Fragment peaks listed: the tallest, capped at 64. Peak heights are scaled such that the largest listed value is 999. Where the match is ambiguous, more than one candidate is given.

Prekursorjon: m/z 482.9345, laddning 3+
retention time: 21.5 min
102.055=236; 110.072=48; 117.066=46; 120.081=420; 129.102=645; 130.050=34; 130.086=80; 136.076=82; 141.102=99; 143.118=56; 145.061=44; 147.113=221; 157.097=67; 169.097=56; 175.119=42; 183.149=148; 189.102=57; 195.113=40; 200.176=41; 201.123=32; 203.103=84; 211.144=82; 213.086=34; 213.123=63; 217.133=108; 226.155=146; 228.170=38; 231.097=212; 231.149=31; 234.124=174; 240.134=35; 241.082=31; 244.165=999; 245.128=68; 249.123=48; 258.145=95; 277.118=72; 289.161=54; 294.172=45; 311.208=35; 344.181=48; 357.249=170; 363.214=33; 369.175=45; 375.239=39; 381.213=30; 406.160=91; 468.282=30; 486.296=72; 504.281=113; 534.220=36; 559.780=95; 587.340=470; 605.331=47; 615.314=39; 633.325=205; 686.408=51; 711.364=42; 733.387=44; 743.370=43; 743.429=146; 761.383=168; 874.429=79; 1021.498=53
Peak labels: {"E immonium": 102.055, "F immonium": 120.081, "y1-H2O": 129.102, "y1-NH3": 130.086, "y1": 147.113, "internal GV": 157.097, "a2": 200.176, "internal VT": 201.123, "internal TE-CO": 203.103, "b2-NH3": 211.144, "internal TE-H2O": 213.086, "y2-H2O": 226.155, "b2": 228.170, "internal TE": 231.097, "y2": 244.165, "internal FE-CO": 249.123, "internal FE": 277.118, "y5++": 294.172, "internal TEL": 344.181, "y3": 357.249, "y7-H2O++": 363.214, "b3": 375.239, "internal FEE": 406.160, "y4-H2O": 468.282, "y4": 486.296, "b4": 504.281, "y5": 587.340, "a5": 605.331, "b5-H2O": 615.314, "b5": 633.325, "y6": 686.408, "a7": 733.387, "b7-H2O": 743.370, "y7": 743.429, "b7": 761.383}
What it could be:
- KVFEEAGVTELPK	confident, 99%
Error: +3.5 ppm
Explained intensity: 74%
Bonds covered: 11 of 12
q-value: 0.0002
Protein's organism: Roseburia intestinalis
Probable second peptide in the scan: SGIAPFYSDKYAK [z=3] - b2 145.061, b3 258.145, y3 381.213, y6 711.364, y7 874.429, y8 1021.498

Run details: Derived from Roseburia intestinalis L1-82. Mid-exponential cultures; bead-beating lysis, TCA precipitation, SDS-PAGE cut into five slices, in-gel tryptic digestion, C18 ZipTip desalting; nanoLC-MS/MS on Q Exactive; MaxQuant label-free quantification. Protein digestion was performed with trypsin. The peptide ions were fragmented by HCD; the mass spectrometer was Q Exactive.